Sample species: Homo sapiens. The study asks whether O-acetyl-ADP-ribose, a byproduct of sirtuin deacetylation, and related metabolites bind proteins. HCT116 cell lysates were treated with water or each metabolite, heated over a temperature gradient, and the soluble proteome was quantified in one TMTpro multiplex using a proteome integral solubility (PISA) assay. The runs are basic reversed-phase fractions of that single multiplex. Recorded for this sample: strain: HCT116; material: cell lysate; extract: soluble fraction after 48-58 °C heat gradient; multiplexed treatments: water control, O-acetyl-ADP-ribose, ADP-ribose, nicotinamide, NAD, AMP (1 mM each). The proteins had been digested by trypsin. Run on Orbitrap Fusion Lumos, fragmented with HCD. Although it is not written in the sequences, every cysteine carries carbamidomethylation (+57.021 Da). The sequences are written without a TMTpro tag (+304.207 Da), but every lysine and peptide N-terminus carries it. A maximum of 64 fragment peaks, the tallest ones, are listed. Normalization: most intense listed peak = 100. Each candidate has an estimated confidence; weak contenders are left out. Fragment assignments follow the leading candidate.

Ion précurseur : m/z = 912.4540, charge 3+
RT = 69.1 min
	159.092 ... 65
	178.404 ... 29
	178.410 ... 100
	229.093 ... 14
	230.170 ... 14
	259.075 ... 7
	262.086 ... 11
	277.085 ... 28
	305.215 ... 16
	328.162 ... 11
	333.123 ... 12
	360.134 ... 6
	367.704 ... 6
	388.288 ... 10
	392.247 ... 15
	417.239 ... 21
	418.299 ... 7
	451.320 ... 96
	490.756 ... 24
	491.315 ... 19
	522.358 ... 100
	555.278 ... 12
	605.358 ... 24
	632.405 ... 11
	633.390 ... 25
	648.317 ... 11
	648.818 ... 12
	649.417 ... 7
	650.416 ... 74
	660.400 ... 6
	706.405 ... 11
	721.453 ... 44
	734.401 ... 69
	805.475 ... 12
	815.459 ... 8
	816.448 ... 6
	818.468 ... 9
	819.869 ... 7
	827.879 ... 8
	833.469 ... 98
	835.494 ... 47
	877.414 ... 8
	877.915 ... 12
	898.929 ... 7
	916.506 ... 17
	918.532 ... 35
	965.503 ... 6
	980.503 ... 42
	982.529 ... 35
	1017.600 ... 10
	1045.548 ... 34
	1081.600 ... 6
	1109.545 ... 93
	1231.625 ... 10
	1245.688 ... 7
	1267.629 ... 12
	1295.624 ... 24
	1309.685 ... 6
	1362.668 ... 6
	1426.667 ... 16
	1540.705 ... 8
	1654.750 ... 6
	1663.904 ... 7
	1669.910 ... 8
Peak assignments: 451.320 = y1; 522.358 = y2; 650.416 = y3; 721.453 = y4; 835.494 = y5; 982.529 = y6; 1081.600 = y7; 1309.685 = y9; 392.247 = b1; 491.315 = b2; 605.358 = b3; 734.401 = b4; 833.469 = b5; 980.503 = b6; 1109.545 = b7; 1295.624 = b8; 1426.667 = b9; 1540.705 = b10; 1654.750 = b11; 632.405 = y3-H2O; 633.390 = y3-NH3; 818.468 = y5-NH3; 918.532 = y6-CH4SO; 965.503 = y6-NH3; 1017.600 = y7-CH4SO; 1245.688 = y9-CH4SO; 815.459 = b5-H2O; 816.448 = b5-NH3; 916.506 = b6-CH4SO; 1045.548 = b7-CH4SO; 1231.625 = b8-CH4SO; 1362.668 = b9-CH4SO; 706.405 = a4; 805.475 = a5; 1267.629 = a8; 229.093 = int. NN; 259.075 = int. M[Oxidation]E-H2O; 262.086 = int. M[Oxidation]N; 277.085 = int. M[Oxidation]E; 328.162 = int. NNV; 333.123 = int. M[Oxidation]NA; 360.134 = int. MNN; 159.092 = immonium W; 305.215 = tag ion
Leading candidate: SVNEVM[Oxidation]EWMNNVM[Oxidation]NAQAK
Confidence: confident, 99%
Formula: C103[13C]14H189N27[15N]4O37S3 | Monoisotopic mass: 2734.3374 Da | Backbone bonds with an ion: 17 of 17 | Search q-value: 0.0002 | Protein match: Heat shock protein 105 kDa (HSPH1, Q92598) | Protein's organism: Homo sapiens | Precursor neutral mass: 2734.340 Da | Residues the ladder does not order: none